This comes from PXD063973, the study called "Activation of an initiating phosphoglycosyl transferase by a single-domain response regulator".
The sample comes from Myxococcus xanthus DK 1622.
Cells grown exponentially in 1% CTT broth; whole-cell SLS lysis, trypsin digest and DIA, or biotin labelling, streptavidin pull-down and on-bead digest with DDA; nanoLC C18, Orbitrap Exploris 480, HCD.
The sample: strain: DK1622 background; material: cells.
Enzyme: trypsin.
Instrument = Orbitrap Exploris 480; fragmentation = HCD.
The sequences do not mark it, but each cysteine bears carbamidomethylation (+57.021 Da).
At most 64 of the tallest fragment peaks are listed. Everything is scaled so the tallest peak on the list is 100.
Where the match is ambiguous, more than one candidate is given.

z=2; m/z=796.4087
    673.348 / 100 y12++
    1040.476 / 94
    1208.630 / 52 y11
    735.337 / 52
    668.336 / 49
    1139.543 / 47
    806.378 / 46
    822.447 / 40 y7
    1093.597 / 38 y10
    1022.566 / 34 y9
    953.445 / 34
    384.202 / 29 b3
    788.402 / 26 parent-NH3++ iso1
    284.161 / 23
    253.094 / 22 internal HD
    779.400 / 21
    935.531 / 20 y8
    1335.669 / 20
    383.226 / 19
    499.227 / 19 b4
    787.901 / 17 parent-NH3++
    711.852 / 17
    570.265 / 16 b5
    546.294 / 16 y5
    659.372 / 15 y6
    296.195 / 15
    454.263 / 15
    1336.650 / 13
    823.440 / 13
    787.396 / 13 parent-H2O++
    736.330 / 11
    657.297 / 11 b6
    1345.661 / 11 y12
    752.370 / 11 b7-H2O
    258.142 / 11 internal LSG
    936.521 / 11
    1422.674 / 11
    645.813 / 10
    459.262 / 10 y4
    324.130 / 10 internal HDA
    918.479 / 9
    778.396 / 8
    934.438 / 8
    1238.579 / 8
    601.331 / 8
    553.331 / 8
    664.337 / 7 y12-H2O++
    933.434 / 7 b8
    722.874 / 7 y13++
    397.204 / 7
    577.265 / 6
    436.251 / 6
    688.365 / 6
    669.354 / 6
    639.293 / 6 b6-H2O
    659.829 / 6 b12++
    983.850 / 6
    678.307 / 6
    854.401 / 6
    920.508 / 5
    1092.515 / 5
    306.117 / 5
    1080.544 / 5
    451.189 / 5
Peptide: FVHDASLYLSGQVR - 90%
Molecular formula: C72H110N20O21; Intensity explained: 46%; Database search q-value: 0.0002; Taxon: Myxococcus xanthus; Peptide ends: one end was not made by the enzyme